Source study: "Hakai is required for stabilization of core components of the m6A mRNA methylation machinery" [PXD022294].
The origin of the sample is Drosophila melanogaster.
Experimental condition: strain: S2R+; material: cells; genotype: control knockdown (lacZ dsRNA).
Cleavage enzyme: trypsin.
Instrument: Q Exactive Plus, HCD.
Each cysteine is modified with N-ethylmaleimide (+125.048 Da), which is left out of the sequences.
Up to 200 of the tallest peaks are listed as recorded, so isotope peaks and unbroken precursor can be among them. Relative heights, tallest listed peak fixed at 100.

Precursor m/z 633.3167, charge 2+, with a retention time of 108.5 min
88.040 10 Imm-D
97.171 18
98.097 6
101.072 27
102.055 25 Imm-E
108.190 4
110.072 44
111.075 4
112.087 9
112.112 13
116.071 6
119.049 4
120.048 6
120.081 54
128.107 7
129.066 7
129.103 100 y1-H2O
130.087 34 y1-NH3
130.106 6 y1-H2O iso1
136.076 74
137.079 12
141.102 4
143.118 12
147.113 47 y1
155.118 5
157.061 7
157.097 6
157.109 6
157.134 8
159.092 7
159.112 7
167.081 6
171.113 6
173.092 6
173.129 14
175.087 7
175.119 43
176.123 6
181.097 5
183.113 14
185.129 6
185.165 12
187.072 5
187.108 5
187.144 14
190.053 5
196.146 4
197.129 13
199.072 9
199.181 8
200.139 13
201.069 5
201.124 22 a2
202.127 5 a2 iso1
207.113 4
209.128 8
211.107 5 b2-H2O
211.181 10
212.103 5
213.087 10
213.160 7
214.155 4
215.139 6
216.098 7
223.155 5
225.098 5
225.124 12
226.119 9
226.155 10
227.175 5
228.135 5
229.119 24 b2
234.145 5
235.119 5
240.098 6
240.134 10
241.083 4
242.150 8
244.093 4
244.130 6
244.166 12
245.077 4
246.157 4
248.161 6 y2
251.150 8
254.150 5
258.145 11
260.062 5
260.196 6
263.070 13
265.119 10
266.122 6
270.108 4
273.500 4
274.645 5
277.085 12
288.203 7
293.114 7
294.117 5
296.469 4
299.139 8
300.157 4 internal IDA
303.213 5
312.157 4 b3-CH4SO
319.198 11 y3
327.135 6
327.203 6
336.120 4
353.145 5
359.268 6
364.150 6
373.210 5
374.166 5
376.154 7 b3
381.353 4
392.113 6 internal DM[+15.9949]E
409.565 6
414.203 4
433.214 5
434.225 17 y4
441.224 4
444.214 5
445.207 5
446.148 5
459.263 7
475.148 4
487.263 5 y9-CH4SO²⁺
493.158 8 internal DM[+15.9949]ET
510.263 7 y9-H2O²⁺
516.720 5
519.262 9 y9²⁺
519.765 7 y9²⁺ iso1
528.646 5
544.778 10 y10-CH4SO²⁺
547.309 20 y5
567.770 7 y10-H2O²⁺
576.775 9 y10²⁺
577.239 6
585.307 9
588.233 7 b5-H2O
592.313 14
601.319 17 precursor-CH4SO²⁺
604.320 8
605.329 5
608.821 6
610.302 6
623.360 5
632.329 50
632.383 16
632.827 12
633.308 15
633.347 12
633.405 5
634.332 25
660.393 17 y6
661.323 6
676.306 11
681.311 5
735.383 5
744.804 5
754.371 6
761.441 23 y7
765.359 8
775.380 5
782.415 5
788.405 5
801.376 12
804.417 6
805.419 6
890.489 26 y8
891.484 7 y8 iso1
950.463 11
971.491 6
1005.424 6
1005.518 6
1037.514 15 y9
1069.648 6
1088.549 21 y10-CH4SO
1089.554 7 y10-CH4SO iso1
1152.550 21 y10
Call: IDM[+15.9949]ETIIDATK
Probability correct: 99%
PTMs: oxidation on M3
Chemical formula: C53H92N12O21S
Explained intensity: 31%
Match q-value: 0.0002
Residues the ladder does not order: none